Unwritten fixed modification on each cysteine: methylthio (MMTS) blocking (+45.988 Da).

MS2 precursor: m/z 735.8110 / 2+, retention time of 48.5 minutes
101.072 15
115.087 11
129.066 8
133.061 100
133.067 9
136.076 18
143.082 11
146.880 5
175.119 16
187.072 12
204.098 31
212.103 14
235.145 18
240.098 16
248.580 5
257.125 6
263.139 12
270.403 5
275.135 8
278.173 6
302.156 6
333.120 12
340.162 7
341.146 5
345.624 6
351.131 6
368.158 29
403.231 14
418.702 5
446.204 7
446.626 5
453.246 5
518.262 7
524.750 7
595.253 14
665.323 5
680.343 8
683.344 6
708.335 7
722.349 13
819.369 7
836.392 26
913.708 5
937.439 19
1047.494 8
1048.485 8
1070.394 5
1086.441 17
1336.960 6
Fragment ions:
mz,ion
175.12,y1
403.23,y3
518.26,y4
665.32,y5
722.35,y6
836.39,y7
418.70,y7²⁺
937.44,y8
1086.44,y9
257.13,b2
819.37,y7-NH3
240.10,b2-NH3
368.16,b3-NH3
101.07,a1
Proposed sequence: QQQCTNGFDLDR 0.99
Mods: only the fixed ones
Elemental formula: C58H91N19O22S2
Matched intensity: 32%
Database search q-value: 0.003
Measured neutral mass: 1469.607 Da
Cleavage: one end was not made by the enzyme
Residues the ladder does not order: L10-D11

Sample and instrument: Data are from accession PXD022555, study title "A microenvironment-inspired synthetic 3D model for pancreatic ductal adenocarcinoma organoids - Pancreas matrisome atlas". Sampled organism(s): Mus musculus. Conditions of this sample: strain: C57BL/6; material: pancreas; health: normal; extract: extracellular matrix proteins. Proteolytic enzyme: trypsin. What were the spectra measured on? Q Exactive HF-X.